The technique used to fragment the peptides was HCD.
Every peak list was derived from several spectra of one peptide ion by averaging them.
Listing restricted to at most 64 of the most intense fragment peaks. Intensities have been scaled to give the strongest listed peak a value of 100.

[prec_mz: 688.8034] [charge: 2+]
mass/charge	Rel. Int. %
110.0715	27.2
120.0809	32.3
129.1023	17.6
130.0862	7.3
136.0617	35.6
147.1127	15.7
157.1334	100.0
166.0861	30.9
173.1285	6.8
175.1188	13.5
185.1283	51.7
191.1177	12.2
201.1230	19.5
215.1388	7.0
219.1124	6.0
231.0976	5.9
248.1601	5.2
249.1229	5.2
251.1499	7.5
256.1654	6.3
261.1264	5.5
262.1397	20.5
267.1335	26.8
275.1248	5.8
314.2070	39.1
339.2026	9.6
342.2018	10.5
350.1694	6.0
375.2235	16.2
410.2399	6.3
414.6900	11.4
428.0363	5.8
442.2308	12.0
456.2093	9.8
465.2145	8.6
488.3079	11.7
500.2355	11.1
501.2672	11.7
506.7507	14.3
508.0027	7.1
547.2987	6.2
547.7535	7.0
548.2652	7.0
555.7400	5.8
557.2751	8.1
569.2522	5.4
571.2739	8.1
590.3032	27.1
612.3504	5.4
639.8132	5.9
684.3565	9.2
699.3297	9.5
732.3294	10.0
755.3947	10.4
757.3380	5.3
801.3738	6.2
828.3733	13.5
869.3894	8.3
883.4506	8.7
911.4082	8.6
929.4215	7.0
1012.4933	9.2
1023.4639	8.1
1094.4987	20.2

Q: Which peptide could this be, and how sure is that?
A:
  AIAT(ph)AHHAQETF (very strong)

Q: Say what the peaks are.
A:
mz,ion
110.07,immonium H
120.08,immonium F
157.13,a2
166.09,y1
185.13,b2
231.10,internal-ET
249.12,y2-H2O
256.17,b3
267.13,y2
275.12,internal-HH
339.20,b4-H3PO4
410.24,b5-H3PO4
442.23,b9-H3PO4(2+)
506.75,b10-H3PO4(2+)
547.30,b6-H3PO4
547.75,y10-H3PO4(2+)
555.74,b10(2+)
557.28,b11-H3PO4(2+)
639.81,p-H3PO4(2+)
684.36,b7-H3PO4
732.33,y6
755.39,b8-H3PO4
869.39,y7
883.45,b9-H3PO4
1012.49,b10-H3PO4
1023.46,y9-H3PO4
1094.50,y10-H3PO4

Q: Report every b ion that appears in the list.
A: b2, b3 and b10.

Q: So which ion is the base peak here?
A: The ion a2 accounts for m/z 157.1334: the first 2 residues (AI), charge 1+, minus CO.

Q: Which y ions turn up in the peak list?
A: y1, y2, y6 and y7.